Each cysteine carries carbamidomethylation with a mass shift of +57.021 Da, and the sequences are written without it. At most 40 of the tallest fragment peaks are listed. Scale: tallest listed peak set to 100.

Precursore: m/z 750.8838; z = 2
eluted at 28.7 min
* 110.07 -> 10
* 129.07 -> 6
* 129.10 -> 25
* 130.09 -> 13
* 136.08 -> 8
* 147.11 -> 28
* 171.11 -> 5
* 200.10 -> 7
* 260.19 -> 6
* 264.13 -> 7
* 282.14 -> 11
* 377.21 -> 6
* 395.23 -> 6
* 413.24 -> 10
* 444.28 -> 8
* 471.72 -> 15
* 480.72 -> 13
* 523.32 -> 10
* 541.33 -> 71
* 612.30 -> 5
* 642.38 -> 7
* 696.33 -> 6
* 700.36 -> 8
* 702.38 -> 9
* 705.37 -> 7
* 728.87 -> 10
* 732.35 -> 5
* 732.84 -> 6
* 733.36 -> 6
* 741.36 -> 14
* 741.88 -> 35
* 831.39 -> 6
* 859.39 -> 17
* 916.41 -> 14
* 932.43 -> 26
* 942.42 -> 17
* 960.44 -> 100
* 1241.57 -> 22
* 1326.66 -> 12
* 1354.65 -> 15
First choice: RPNPCAYTPPSLK (secure, 99%)
PTMs: only the fixed ones
Elemental formula: C66H105N19O19S
Error: -1.6 ppm
Intensity explained: 79%
Bond coverage: 6 of 12
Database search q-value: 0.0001
Measured neutral mass: 1499.753 Da
Order not shown by the fragments: R1-A6, P10-S11
Fragment assignments:
129.10,y1-H2O
130.09,y1-NH3
136.08,immonium Y
147.11,y1
260.19,y2
264.13,int. PPS-H2O
282.14,int. PPS
395.23,int. PPSL
444.28,y4
471.72,b8-H2O 2+
480.72,b8 2+
523.32,y5-H2O
541.33,y5
642.38,y6
696.33,b6
741.88,precursor-H2O 2+
831.39,a7
859.39,b7
932.43,a8
942.42,b8-H2O
960.44,b8
1241.57,b11
1326.66,y12-H2O
1354.65,b12

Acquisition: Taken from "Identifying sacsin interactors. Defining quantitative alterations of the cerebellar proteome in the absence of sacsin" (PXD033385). Species listed for the study: Homo sapiens and Mus musculus. Recorded for this sample: strain: C57BL/6; material: cerebellum; genotype: wild type; extract: whole tissue lysate (8 M urea); method: Orbitrap Exploris 480. The protein sample was treated with trypsin for digestion. Fragmentation used: HCD.